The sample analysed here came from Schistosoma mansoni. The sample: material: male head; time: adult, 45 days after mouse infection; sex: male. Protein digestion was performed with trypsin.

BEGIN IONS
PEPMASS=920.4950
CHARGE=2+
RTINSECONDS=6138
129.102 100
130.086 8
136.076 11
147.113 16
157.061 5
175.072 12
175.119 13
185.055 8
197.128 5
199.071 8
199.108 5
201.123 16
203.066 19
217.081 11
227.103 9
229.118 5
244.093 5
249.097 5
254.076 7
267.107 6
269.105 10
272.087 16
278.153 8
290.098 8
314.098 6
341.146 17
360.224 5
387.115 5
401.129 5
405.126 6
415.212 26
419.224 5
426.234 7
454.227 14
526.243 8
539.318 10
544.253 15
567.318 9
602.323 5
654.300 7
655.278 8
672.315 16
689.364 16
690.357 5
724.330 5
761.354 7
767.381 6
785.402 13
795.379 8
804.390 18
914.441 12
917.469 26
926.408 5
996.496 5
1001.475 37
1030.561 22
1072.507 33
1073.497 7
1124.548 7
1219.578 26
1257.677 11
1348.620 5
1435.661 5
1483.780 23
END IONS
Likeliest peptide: DLKPENLLLDSNQNVK (prob. 99%)
Explained intensity: 39% | Cleavages seen: 10 of 15 | Taxon: Schistosoma mansoni | Observed mass: 1838.975 Da | Residues the ladder does not order: D1-L2, P4-E5, N6-L7, N12-Q13, N14-V15
Annotation: [(129.102, "y1-H2O"), (917.469, "y8"), (1483.780, "y13"), (1030.561, "y9"), (804.390, "y7"), (341.146, "internal PEN"), (689.364, "y6"), (147.113, "y1"), (201.123, "a2"), (454.227, "internal PENL"), (1257.677, "y11"), (567.318, "b10-H2O(2+)"), (130.086, "y1-NH3"), (229.118, "b2"), (360.224, "y3"), (602.323, "y5")]